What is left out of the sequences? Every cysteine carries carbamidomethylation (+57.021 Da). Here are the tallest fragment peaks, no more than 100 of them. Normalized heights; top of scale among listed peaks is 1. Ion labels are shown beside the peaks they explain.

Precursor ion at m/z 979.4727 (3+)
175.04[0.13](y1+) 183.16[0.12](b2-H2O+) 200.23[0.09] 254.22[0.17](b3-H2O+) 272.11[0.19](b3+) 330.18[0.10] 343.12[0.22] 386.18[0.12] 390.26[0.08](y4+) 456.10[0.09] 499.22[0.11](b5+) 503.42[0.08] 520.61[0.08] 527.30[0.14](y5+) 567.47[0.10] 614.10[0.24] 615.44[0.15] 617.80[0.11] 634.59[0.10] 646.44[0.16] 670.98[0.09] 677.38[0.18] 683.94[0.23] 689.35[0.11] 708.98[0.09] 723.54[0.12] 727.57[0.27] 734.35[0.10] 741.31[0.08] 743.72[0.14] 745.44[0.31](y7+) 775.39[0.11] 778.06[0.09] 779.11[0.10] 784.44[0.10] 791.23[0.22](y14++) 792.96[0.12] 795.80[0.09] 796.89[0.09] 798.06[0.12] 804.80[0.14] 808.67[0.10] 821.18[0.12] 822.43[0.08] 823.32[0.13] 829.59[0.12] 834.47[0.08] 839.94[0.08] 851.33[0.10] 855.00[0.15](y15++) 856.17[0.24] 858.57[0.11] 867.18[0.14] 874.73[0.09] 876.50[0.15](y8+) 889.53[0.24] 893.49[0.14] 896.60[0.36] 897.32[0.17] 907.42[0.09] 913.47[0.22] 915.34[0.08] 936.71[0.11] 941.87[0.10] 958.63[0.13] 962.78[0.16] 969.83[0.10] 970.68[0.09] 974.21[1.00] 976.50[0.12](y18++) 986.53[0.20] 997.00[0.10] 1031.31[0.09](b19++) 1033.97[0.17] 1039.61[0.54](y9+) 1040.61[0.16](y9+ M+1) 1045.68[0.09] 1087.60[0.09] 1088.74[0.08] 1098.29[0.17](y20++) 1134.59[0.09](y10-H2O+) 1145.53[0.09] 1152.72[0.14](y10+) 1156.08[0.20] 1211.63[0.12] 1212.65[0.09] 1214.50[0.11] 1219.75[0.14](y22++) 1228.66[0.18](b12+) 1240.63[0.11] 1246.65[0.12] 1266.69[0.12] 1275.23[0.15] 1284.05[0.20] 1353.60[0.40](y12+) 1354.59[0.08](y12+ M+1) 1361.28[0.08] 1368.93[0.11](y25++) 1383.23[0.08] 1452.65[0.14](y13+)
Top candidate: ISAVQKDENGADKQVNSIYMMSHSGAR
Certainty: 99%
Modifications: none; Chemical formula: C121H198N38O43S2; Monoisotopic mass: 2935.3916 Da; Error: +1.6 ppm; Backbone bonds with an ion: 16 of 26; Source protein: DNA-directed RNA polymerase subunit beta' (rpoC, A9W8N9)

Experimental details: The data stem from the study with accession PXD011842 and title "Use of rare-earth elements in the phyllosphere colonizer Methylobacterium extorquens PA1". The origin of the sample is Methylorubrum extorquens PA1. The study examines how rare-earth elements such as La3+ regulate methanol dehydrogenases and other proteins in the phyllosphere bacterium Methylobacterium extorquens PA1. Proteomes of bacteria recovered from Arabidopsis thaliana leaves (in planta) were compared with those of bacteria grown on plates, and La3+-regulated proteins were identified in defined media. Sample conditions: strain: PA1; material: bacterial cells. Proteins were proteolysed with trypsin. Mass spectrometer: Orbitrap Fusion. Fragmentation method: HCD. Low-resolution MS/MS; allow 0.5 m/z on fragment masses.